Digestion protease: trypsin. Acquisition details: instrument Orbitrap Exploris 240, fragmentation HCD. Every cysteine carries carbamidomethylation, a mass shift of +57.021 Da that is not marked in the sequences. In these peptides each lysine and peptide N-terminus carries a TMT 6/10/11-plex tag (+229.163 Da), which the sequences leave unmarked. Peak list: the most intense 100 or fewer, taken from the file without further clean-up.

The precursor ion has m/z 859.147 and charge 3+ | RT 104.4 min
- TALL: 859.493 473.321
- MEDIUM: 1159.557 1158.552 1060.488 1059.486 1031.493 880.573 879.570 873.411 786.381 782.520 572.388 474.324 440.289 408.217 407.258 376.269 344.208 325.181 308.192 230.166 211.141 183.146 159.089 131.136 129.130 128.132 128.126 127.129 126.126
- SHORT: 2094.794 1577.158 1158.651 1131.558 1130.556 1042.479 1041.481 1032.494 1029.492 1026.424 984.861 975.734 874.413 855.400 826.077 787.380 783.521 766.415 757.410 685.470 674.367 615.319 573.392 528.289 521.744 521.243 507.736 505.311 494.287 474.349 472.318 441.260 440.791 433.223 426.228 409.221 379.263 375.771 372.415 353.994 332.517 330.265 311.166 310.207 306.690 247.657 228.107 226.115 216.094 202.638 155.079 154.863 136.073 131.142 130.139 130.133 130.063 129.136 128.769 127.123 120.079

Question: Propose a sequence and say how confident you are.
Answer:
  NPSSGNSWVPLNTLPPLVPK (prob. 0.99)

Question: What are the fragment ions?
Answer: 376.269 is y1 | 473.321 is y2 | 572.388 is y3 | 685.470 is y4 | 782.520 is y5 | 879.570 is y6 | 440.289 is y6^2 | 344.208 is b1 | 441.260 is b2 | 528.289 is b3 | 615.319 is b4 | 786.381 is b6 | 873.411 is b7 | 1059.486 is b8 | 1158.552 is b9 | 855.400 is b7-H2O | 1041.481 is b8-H2O | 1031.493 is a8 | 1130.556 is a9 | 183.146 is PL-CO internal | 211.141 is PL internal | 216.094 is NT internal | 308.192 is LPP internal | 310.207 is VPL internal | 325.181 is PLN internal | 407.258 is PPLV internal | 426.228 is PLNT internal | 159.089 is W immonium | 230.166 is tag ion | 126.126 is reporter ion | 127.123 is reporter ion | 127.129 is reporter ion | 128.126 is reporter ion | 128.132 is reporter ion | 129.130 is reporter ion | 129.136 is reporter ion | 130.133 is reporter ion | 130.139 is reporter ion | 131.136 is reporter ion | 131.142 is reporter ion | 440.791 is y6^2 iso1 | 474.324 is y2 iso1 | 573.392 is y3 iso1 | 783.521 is y5 iso1 | 787.380 is b6 iso1 | 874.413 is b7 iso1 | 880.573 is y6 iso1 | 1032.494 is a8 iso1 | 1042.479 is b8-H2O iso1 | 1060.488 is b8 iso1 | 1131.558 is a9 iso1 | 1159.557 is b9 iso1

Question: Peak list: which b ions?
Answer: b1, b2, b3, b4, b6, b7, b8 and b9.

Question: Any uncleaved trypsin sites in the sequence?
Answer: Count: 0.

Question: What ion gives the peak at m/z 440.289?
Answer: m/z 440.289: y6^2, the last 6 residues (PPLVPK), charge 2+.